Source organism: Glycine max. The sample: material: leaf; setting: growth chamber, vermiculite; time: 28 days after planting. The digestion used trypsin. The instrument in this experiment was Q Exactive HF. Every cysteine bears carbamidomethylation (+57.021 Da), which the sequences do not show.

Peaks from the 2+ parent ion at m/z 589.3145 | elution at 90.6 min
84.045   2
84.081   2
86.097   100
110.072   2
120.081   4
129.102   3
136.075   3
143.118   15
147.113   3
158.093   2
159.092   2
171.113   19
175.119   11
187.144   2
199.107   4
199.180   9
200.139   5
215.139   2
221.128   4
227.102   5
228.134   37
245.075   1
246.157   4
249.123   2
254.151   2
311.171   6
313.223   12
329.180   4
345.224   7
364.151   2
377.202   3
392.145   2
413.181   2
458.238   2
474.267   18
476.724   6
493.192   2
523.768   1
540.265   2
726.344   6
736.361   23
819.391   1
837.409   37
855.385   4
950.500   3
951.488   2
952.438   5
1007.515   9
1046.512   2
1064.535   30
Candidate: IGGLTFDEVAR, probability 0.99
Elemental formula: C52H84N14O17
Calculated monoisotopic mass: 1176.6139 Da
Precursor error: +0.5 ppm
Explained intensity: 81%
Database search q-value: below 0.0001
Measured neutral mass: 1176.614 Da
Order not fixed by the main ion series: F6-D7
Matched peaks: 84.045 (E-18 immonium), 86.097 (L/I immonium), 120.081 (F immonium), 143.118 (a2), 158.093 (y1-17), 171.113 (b2), 175.119 (y1), 187.144 (internal LT-28), 200.139 (a3), 215.139 (internal LT), 221.128 (internal TF-28), 228.134 (b3), 245.075 (internal DE), 246.157 (y2), 249.123 (internal TF), 329.180 (internal GGLT), 345.224 (y3), 364.151 (internal TFD), 392.145 (internal FDE), 474.267 (y4), 493.192 (internal TFDE), 523.768 (y10-18^2+), 736.361 (y6), 819.391 (y7-18), 837.409 (y7), 950.500 (y8), 1007.515 (y9), 1064.535 (y10)
Probably mixed in: LLPEWYTEK, 2+, precursor 589.81. Ions: 147.113 (y1), 377.202 (y3), 540.265 (y4), 726.344 (y5), 855.385 (y6), 952.438 (y7)